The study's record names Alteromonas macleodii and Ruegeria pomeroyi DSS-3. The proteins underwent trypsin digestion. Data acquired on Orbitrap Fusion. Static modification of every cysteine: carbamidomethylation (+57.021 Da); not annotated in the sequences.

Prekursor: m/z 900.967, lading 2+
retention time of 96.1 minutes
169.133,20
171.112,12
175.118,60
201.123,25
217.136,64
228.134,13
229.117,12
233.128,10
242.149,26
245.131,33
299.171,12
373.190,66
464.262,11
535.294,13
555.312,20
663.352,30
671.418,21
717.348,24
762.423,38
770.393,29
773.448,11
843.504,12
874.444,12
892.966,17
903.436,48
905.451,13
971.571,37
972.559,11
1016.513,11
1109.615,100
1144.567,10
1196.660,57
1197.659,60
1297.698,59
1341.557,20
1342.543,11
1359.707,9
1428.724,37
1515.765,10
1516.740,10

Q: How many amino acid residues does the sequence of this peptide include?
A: Residue count: 16.

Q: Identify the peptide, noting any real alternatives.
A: MLQMTSPLHVQAAAFR (confident, 99%)

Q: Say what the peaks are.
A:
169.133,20 ?
171.112,12 ?
175.118,60 y1
201.123,25 ?
217.136,64 a2
228.134,13 VQ internal
229.117,12 ?
233.128,10 ?
242.149,26 LQ internal
245.131,33 b2
299.171,12 VQA internal
373.190,66 b3
464.262,11 y4
535.294,13 y5
555.312,20 y10^2
663.352,30 y6
671.418,21 ?
717.348,24 ?
762.423,38 y7
770.393,29 y14-NH3^2
773.448,11 ?
843.504,12 ?
874.444,12 ?
892.966,17 ?
903.436,48 ?
905.451,13 ?
971.571,37 ?
972.559,11 ?
1016.513,11 ?
1109.615,100 y10
1144.567,10 ?
1196.660,57 y11
1197.659,60 y11 13C
1297.698,59 y12
1341.557,20 ?
1342.543,11 ?
1359.707,9 ?
1428.724,37 y13
1515.765,10 ?
1516.740,10 ?

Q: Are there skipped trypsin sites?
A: Missed cleavages: none.

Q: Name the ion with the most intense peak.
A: The m/z 1109.615 peak is y10, meaning the last 10 residues (PLHVQAAAFR), charge 1+.

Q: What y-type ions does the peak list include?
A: y1, y4, y5, y6, y7, y10, y11, y12 and y13.